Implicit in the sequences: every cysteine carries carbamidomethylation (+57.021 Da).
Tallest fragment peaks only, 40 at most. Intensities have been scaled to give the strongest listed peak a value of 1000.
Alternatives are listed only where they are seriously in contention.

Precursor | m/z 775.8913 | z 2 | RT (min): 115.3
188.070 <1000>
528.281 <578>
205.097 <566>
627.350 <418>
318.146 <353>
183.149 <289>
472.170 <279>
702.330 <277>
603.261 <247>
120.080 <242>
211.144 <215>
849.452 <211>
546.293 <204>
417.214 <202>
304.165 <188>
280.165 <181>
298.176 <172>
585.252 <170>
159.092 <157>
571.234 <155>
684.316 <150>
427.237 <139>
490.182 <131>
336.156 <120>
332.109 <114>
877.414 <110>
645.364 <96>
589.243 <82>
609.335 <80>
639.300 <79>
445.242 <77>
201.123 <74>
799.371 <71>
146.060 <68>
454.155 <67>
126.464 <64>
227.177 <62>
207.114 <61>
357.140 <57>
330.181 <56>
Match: VDDTSALPISFTVW (probable)
Mods: none
Elemental formula: C72H107N15O23
Monoisotopic mass: 1549.7664 Da
Bond coverage: 4 of 13
Species: Sordaria macrospora
Termini: one end was not made by the enzyme
Residues the ladder does not order: V1-A6, P8-T12
Ions assigned: 205.097 = y1 | 318.146 = int. SFT-H2O | 702.330 = b7 | 120.080 = immonium F | 849.452 = y7 | 546.293 = int. PISFT | 304.165 = y2 | 280.165 = int. PIS-H2O | 298.176 = int. PIS | 159.092 = immonium W | 571.234 = b6-H2O | 684.316 = b7-H2O | 336.156 = int. SFT | 332.109 = int. DDT | 645.364 = int. PISFTV | 589.243 = b6 | 445.242 = int. PISF

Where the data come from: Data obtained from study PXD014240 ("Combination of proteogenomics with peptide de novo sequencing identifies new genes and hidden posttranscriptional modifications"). In terms of species, the sample is from Sordaria macrospora. Sample details: strain: R19027 (wild type); genotype: wild type; genome: PRJNA391581; material: mycelium; time: 7 days; medium: BMM liquid medium; method: trypsin digestion, pH 8. Proteins were digested with trypsin.